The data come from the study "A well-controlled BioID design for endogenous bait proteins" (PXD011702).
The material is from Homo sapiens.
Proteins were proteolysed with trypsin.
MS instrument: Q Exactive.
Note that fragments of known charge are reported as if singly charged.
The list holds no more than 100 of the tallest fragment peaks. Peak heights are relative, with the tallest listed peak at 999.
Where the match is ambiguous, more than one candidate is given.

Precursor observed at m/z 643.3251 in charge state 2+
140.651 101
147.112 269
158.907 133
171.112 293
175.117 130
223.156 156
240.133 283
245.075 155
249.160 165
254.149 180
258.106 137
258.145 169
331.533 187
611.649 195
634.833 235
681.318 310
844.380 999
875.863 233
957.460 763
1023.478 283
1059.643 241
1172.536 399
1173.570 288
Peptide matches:
- LGSALYQENYK: near certain, 99%
Modifications: none; Formula: C58H88N14O19; Calculated mass: 1284.6350 Da; Error: +0.5 ppm; Explained intensity: 57%; Bonds covered: 7 of 10; From protein: Methylcrotonoyl-CoA carboxylase beta chain, mitochondrial (MCCC2, Q9HCC0); Protein positions: 37-47; Observed mass: 1284.636 Da
Fragment ions:
147.112	y1
681.318	y5
844.380	y6
957.460	y7
1172.536	y10
171.112	b2
258.145	b3
240.133	b3-H2O
258.106	int(QE)